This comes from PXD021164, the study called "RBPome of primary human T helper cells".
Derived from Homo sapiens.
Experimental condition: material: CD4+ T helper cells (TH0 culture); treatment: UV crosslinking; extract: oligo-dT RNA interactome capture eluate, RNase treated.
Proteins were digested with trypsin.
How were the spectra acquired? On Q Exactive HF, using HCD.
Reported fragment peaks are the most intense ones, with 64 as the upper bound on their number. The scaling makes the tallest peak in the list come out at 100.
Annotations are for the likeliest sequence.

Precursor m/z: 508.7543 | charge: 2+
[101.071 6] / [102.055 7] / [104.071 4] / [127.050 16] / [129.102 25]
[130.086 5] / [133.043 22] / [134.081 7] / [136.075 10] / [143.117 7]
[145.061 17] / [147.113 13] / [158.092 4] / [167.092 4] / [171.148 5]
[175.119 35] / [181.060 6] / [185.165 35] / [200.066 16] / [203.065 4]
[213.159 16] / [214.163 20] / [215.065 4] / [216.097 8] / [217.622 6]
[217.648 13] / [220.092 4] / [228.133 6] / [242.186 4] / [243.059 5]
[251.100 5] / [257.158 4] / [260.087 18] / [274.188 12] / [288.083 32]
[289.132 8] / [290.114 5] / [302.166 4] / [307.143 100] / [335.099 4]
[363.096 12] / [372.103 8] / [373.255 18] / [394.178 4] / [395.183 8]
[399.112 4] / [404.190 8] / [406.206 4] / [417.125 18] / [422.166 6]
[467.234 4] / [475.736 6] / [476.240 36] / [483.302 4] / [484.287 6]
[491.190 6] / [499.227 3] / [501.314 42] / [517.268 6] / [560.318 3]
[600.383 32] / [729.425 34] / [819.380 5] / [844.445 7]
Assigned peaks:
y1	175.119
y2	274.188
y3	373.255
y4	501.314
y5	600.383
y6	729.425
y7	844.445
b2	288.083
b3	417.125
y1-NH3	158.092
y2-NH3	257.158
y4-H2O	483.302
y4-NH3	484.287
b3-H2O	399.112
a1	145.061
a2	260.087
Imm-Q	101.071
Imm-E	102.055
Matches:
- [Carbamidomethyl]-DDEVQVVR (0.55)
- D[Carbamidomethyl]DEVQVVR (0.25)
- DD[Carbamidomethyl]EVQVVR (0.05)
Neutral mass: 1015.494 Da